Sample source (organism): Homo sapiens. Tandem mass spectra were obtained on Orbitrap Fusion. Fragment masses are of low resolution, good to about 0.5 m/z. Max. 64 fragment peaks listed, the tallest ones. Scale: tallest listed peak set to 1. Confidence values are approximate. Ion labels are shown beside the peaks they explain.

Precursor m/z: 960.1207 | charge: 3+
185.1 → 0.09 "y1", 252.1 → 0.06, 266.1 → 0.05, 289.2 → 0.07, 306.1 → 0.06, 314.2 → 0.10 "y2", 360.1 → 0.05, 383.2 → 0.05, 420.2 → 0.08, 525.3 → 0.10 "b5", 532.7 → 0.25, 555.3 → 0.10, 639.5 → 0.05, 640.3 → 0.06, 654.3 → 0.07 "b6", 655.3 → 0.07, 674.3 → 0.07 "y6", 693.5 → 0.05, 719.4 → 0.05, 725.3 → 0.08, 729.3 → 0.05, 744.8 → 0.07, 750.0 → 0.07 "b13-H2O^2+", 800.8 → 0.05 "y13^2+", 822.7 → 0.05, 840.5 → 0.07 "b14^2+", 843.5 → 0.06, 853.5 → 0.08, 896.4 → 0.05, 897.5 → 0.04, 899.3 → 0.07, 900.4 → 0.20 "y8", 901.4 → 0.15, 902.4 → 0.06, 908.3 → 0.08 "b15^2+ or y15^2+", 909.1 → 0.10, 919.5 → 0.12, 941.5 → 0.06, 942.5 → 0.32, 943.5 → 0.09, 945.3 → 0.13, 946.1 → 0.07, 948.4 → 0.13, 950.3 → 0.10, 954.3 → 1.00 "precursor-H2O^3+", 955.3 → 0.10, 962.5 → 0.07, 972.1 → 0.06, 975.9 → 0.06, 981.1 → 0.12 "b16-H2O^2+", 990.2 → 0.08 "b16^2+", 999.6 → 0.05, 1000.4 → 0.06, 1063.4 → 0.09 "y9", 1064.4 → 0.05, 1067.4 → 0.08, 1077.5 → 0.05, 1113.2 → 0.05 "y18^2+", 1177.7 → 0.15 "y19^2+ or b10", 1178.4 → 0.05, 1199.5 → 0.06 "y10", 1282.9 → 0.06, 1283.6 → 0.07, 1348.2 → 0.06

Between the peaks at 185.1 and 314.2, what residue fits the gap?
The match is glutamate (E): gap 129.1, residue mass 129.0.

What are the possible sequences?
1. SVGR(+10)DER(+10)EDITHTYK(+8)YPEGSSEER(+10): 99%

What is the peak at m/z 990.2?
Ion: b16^2+. m/z: 990.2. Corresponds to the first 16 residues (SVGRDEREDITHTYKY), charge 2+.

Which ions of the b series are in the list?
b5, b6, b14 and b16.